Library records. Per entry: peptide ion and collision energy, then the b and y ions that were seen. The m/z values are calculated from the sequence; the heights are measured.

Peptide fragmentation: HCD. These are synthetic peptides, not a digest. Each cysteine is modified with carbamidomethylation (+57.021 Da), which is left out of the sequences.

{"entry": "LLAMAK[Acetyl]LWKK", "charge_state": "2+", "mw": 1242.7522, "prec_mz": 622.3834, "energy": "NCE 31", "mz_values": [147.113,227.175,275.208,298.213,408.261,461.287,473.781,509.299,565.841,574.371,670.396,744.477,815.514,946.554,1017.591,1130.675], "intensity_values": [18.0,52.0,9.0,26.0,4.0,10.0,8.0,46.0,25.0,4.0,8.0,15.0,38.0,31.0,100.0,5.0], "annotation": ["y1+","b2+","y2+","b3+","y6++","y3+","y7++","y8++","y9++","y4+","b6+","y5+","y6+","y7+","y8+","y9+"]}

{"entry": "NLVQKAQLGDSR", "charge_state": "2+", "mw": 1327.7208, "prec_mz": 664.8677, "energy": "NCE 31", "mz_values": [175.119,228.134,262.151,377.178,434.199,501.770,547.283,551.304,583.356,607.846,654.393,675.342,746.379,782.452,874.474,895.536,1002.533,1067.584], "intensity_values": [6.0,4.0,70.0,6.0,44.0,1.0,34.0,4.0,11.0,19.0,9.0,46.0,100.0,7.0,2.0,8.0,2.0,5.0], "annotation": ["y1+","b2+","y2+","y3+","y4+","y9++","y5+","y10++","b5+","y11++","b6+","y6+","y7+","b7+","y8+","b8+","y9+","b10+"]}

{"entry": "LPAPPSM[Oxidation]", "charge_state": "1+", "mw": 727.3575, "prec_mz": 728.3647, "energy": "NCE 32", "mz_values": [211.144,253.085,282.181,350.138,379.234,447.191,518.228,615.281], "intensity_values": [4.0,2.0,2.0,10.0,7.0,100.0,5.0,5.0], "annotation": ["b2+","y2+","b3+","y3+","b4+","y4+","y5+","y6+"]}

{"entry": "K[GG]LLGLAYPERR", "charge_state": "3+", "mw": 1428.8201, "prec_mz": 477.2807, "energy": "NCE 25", "mz_values": [166.114,175.119,279.161,331.220,356.229,360.693,396.212,452.754,469.313,481.264,537.806,557.315,594.348,710.456], "intensity_values": [6.0,2.0,2.0,2.0,7.0,2.0,3.0,2.0,6.0,35.0,100.0,3.0,26.0,3.0], "annotation": ["y2++","y1+","y4++","y2+","b2+","y5++","y6++","y7++","b3+","y8++","y9++","y4+","y10++","b6+"]}

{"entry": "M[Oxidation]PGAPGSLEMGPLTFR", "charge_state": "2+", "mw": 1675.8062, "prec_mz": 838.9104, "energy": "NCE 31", "mz_values": [175.119,245.095,302.117,373.154,423.235,633.372,652.837,688.356,690.393,765.393,821.434,950.476,1063.560,1150.593,1207.614,1254.586,1304.667,1375.704,1432.725], "intensity_values": [5.0,22.0,11.0,20.0,4.0,5.0,20.0,6.0,8.0,5.0,12.0,11.0,7.0,5.0,10.0,5.0,100.0,10.0,10.0], "annotation": ["y1+","b2+","b3+","b4+","y3+","y5+","y12++","y13++","y6+","y15++","y7+","y8+","y9+","y10+","y11+","b13+","y12+","y13+","y14+"]}

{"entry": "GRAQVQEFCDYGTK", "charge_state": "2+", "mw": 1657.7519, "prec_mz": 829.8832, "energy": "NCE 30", "mz_values": [147.113,214.130,248.160,285.167,305.182,413.226,468.245,512.294,538.751,583.272,596.264,640.353,706.307,743.303,756.830,769.395,801.372,890.371,916.464,1019.414,1076.494,1147.472,1191.521,1246.541,1354.584,1411.606,1445.637,1512.654], "intensity_values": [24.0,5.0,23.0,2.0,38.0,7.0,84.0,11.0,2.0,11.0,6.0,16.0,4.0,12.0,6.0,27.0,2.0,15.0,21.0,9.0,11.0,8.0,100.0,4.0,17.0,17.0,4.0,12.0], "annotation": ["y1+","b2+","y2+","b3+","y3+","b4+","y4+","b5+","b9++","y5+","b10++","b6+","b12++","y6+","b13++","b7+","y13++","y7+","b8+","y8+","b9+","y9+","b10+","y10+","b11+","b12+","y12+","b13+"]}

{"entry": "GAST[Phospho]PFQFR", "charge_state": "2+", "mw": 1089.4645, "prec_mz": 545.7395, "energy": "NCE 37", "mz_values": [129.066,175.119,216.098,322.187,347.687,450.246,597.314,694.367], "intensity_values": [21.0,17.0,5.0,16.0,28.0,24.0,48.0,100.0], "annotation": ["b2+","y1+","b3+","y2+","y5++","y3+","y4+","y5+"]}

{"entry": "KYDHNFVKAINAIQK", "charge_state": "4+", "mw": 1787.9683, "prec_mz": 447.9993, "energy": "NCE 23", "mz_values": [147.113,194.631,230.150,272.629,275.171,287.171,329.651,343.713,368.526,388.255,403.185,406.221,407.193,415.915,443.279,452.719,459.293,461.602,467.914,492.814,499.944,505.609,516.767,544.251,548.295,552.285,554.298,566.348,573.336,608.827,623.369,665.849,686.420,701.367,749.412,757.909,904.431], "intensity_values": [23.0,2.0,4.0,30.0,14.0,8.0,35.0,3.0,2.0,25.0,16.0,12.0,7.0,11.0,18.0,6.0,43.0,20.0,14.0,40.0,18.0,3.0,4.0,23.0,11.0,11.0,100.0,38.0,42.0,8.0,61.0,4.0,6.0,30.0,10.0,15.0,5.0], "annotation": ["y1+","y3++","y4++","b4++","y2+","y5++","b5++","y6++","b9+++","y3+","b6++","b10+++","b3+","y11+++","y8++","b7++","y4+","y12+++","b12+++","y9++","y13+++","b13+++","b8++","b4+","b14+++","b9++","y14+++","y10++","y5+","b10++","y11++","b11++","y6+","b12++","y13++","b13++","b7+"]}